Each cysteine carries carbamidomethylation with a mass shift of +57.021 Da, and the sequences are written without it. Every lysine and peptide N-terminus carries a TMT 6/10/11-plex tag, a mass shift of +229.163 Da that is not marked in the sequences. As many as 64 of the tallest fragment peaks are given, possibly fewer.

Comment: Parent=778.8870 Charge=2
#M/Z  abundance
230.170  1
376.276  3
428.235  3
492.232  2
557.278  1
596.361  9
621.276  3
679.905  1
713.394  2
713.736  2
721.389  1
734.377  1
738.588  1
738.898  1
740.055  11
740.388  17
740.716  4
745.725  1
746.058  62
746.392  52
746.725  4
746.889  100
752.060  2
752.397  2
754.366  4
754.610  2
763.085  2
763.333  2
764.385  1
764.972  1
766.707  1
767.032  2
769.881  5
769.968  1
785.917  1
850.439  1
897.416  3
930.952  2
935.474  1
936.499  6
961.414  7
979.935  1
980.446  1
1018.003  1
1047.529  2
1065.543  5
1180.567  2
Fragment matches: y1 +K (376.276) | y3 +YG (596.361) | y6 +PQD (936.499) | y7 +E (1065.543) | y8 +D (1180.567) | b2 +M(ox)D (492.232) | b3 +E (621.276) | b6 +PQD (961.414) | y7-H2O (1047.529) | b2-CH4SO (428.235) | b3-CH4SO (557.278) | b6-CH4SO (897.416) | precursor-CH4SO++ (746.889) | precursor-H2O++ (769.881) | intact tag (230.170)
First choice: M(ox)DEPQDYGK (90%)
Elemental formula: C61[13C]8H107N13[15N]2O23S
Monoisotopic mass: 1555.7594 Da
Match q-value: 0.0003
Source protein: Apical membrane antigen 1 (PF3D7_1133400, Q7KQK5)
Protein positions: 579-587
Organism: Plasmodium falciparum
Residues whose order the peaks leave open: P4-D6, Y7-G8

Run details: The sample under study is from Plasmodium falciparum 3D7. The peptides result from digestion with trypsin. Fragment spectra were generated by CID and measured on Orbitrap Eclipse.